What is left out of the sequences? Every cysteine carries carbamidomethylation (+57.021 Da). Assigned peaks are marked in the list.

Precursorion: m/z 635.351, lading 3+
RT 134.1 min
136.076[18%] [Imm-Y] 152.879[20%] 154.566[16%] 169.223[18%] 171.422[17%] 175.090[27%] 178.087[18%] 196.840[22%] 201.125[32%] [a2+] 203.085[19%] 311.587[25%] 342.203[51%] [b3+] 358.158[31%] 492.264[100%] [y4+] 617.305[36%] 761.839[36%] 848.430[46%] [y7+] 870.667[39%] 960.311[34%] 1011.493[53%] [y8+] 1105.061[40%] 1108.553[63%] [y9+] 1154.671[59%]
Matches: {"EVILDLIPYENIMVSR": "good, 90%"}
Mods: none; Calculated monoisotopic mass: 1903.0125 Da; Cleavages seen: 5 of 15; Protein: Sulfhydryl oxidase 2 (Qsox2, Q3TMX7); Position in protein: 219-234; Species: Mus musculus; Observed mass: 1903.031 Da

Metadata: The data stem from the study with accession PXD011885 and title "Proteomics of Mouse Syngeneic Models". In terms of species, the sample is from Mus musculus. Recorded for this sample: strain: RENCA; tumor type: renal cancer; extract: membrane-enriched fraction. Proteins were subjected to digestion with trypsin. Instrument and fragmentation method: Q Exactive, HCD.